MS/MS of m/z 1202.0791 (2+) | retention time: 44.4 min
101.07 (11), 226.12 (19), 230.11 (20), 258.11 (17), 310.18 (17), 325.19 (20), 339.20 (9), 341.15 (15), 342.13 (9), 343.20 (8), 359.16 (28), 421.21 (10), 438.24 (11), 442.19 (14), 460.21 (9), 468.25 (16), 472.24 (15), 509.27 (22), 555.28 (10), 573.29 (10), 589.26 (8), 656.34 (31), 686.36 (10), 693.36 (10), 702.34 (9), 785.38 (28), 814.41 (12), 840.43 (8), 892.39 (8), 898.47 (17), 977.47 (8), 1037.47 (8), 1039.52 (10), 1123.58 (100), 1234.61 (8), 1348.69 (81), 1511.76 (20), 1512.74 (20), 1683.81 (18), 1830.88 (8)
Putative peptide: ITQETFGDYPQPQLEFAQYK
ID confidence: 0.99
Elemental formula: C111H159N25O35
Error: +0.3 ppm
Matched intensity: 87%
Bonds covered: 13 of 19
Matched peaks: y2 at 310.18, y3 at 438.24, y4 at 509.27, y5 at 656.34, y6 at 785.38, y7 at 898.47, y9 at 1123.58, y11 at 1348.69, y12 at 1511.76, y14 at 1683.81, y15 at 1830.88, b3 at 343.20, b4 at 472.24, b5 at 573.29, b8 at 892.39, y3-NH3 at 421.21, y10-NH3 at 1234.61, b3-H2O at 325.19, b5-H2O at 555.28, b6-H2O at 702.34, b9-H2O at 1037.47, int. PQ at 226.12, int. TQ at 230.11, int. QE at 258.11, int. PQL at 339.20, int. TQE-H2O at 341.15, int. TQE at 359.16, int. TQET at 460.21, int. PQLE at 468.25, int. PQLEFA at 686.36, int. PQPQLE at 693.36, imm. Q at 101.07

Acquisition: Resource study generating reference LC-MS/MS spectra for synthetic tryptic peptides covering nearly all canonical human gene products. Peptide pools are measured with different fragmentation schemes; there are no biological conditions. Sample details: run type: standard. Dissociation method: HCD. The peptides are synthetic standards.